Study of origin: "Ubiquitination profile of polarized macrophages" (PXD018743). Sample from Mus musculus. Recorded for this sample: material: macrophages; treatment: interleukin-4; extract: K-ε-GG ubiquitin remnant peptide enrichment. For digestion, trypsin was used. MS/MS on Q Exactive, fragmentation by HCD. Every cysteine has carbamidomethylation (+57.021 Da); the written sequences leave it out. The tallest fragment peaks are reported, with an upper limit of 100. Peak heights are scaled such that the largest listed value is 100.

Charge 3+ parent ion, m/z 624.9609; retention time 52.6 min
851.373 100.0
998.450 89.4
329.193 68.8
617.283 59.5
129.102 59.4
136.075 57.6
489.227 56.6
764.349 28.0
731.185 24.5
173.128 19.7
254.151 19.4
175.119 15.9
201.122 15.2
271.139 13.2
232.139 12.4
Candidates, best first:
1) ISM(ox)ADVK(gg)FSFQCPGR	99%
PTMs: oxidation on M3 and a diglycine remnant of ubiquitin on K7 | Molecular formula: C80H125N23O25S2 | Precursor mass error: -2.6 ppm | Bonds covered: 9 of 14 | Protein's organism: Mus musculus | Measured neutral mass: 1871.861 Da | Residues the ladder does not order: I1-S2, M3-K7
What each peak is: y(7) 851.373, y(8) 998.450, y(3) 329.193, y(5) 617.283, y(4) 489.227, y(6) 764.349, a(2) 173.128, y(1) 175.119, b(2) 201.122, y(2) 232.139